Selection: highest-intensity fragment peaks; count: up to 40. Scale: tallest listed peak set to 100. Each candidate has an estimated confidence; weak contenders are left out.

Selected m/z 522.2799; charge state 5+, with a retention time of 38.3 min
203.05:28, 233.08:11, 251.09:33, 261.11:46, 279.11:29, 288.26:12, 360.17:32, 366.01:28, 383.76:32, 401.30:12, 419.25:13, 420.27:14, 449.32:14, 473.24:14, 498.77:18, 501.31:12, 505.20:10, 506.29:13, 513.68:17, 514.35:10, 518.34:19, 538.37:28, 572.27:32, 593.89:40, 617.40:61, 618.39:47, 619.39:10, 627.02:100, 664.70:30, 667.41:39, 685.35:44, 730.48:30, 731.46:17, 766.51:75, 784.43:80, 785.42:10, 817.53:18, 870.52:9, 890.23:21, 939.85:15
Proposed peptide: GKHKPQYAPHVDTGDFVIVVNASK, 0.90
PTMs: none
Molecular formula: C118H183N33O34
Calculated monoisotopic mass: 2606.3605 Da
Share of listed intensity explained: 38%
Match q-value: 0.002
Source protein: Large ribosomal subunit protein uL13 (rplM, U1G9I8)
Residues the ladder does not order: G1-Y7, A8-F16, N21-K24
What each peak is: [(419.25, "y4"), (518.34, "y5"), (617.40, "y6"), (730.48, "y7"), (366.01, "y7++"), (420.27, "b7++"), (890.23, "b16++"), (593.89, "b16+++"), (939.85, "b17++"), (627.02, "b17+++"), (664.70, "b18+++"), (288.26, "y3-NH3"), (401.30, "y4-H2O"), (501.31, "y5-NH3"), (731.46, "y7 iso1")]

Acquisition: Sample: Cutibacterium granulosum DSM 20700. Protease used: trypsin. For these measurements the instrument was Orbitrap Fusion Lumos and fragmentation was done by CID. MS2 resolution: low (0.5 m/z tolerance).